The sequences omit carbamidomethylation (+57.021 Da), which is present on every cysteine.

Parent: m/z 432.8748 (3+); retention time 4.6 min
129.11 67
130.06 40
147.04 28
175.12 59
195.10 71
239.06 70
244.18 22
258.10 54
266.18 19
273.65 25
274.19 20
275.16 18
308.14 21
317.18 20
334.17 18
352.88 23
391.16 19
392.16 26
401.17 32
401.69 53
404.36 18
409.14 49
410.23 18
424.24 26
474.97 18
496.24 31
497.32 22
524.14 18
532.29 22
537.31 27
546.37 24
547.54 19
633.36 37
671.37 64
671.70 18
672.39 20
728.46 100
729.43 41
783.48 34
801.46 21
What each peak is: 175.12 y1, 266.18 b2, 273.65 y4(2+), 308.14 y5-18(2+), 317.18 y5(2+), 352.88 y6(2+), 391.16 y3-18, 392.16 y3-17 or y7-18(2+), 401.69 y7(2+), 409.14 y3, 410.23 y3 iso1, 496.24 b4, 546.37 y4, 633.36 y5, 801.46 y7
Suggested sequence: HKDDPASHAYR (confidence 99%)
Modified residues: none
Chemical formula: C55H81N19O18
Monoisotopic mass: 1295.6007 Da
Error: +1.4 ppm
Bond coverage: 7 of 10
Source protein: Putative 3-methyladenine DNA glycosylase (Nmar_1057, A9A4H5)
Position in protein: 48-58
Species: Nitrosopumilus maritimus
Order not shown by the fragments: H1-K2, A9-Y10

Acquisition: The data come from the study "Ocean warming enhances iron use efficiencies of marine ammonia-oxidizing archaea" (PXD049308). Sample from Nitrosopumilus maritimus SCM1. Sample conditions: strain: SCM1; material: whole cells; medium: trace metal clean medium with 1 mM ammonia. The sample was digested using trypsin. Spectrometer: Orbitrap Fusion. Fragment masses are of low resolution, good to about 0.5 m/z.